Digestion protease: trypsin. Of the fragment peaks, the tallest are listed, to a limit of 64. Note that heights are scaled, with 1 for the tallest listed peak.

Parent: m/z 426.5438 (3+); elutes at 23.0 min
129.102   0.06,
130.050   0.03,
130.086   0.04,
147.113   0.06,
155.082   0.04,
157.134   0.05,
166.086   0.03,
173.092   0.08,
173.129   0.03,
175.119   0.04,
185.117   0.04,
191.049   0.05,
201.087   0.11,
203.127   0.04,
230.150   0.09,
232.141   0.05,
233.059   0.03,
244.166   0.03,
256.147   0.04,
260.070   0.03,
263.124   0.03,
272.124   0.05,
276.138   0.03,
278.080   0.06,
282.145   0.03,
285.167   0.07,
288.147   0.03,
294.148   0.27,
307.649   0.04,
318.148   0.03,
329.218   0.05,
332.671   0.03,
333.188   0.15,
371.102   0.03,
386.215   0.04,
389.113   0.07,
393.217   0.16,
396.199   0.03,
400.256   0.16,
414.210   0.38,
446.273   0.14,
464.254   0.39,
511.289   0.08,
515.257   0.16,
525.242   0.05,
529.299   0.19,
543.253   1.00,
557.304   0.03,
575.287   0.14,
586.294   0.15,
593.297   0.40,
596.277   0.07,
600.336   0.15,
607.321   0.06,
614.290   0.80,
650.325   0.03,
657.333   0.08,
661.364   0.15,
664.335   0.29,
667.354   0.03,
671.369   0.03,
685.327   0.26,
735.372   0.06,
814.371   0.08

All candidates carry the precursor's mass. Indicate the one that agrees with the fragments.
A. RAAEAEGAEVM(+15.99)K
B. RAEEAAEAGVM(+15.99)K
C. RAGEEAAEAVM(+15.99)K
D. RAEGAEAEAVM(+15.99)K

C, i.e. RAGEEAAEAVM(+15.99)K. Counting the matched b and y ions gives 6 for A, 4 for B, 15 for C and 12 for D.

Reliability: 99%
Fragment assignments: 543.253 b5; 614.290 b6; 593.297 y5; 464.254 y4; 414.210 b4; 664.335 y6; 294.148 y2; 685.327 b7; 529.299 y5-CH4SO; 393.217 y3; 400.256 y4-CH4SO; 515.257 a5; 586.294 a6; 600.336 y6-CH4SO; 575.287 y5-H2O; 201.087 internal-EA; 230.150 y2-CH4SO; 173.092 internal-EA-CO; 657.333 a7; 814.371 b8; 596.277 b6-H2O; 285.167 b3; 129.102 y1-H2O; 735.372 y7; 147.113 y1; 525.242 b5-H2O; 272.124 internal-EAA; 329.218 y3-CH4SO; 386.215 a4; 307.649 b6^2; 130.086 y1-NH3; 671.369 y7-CH4SO; 332.671 y6^2; 276.138 y2-H2O; 318.148 internal-AVM(+15.99); 288.147 y5-H2O^2; 396.199 b4-H2O; 263.124 b5-H2O^2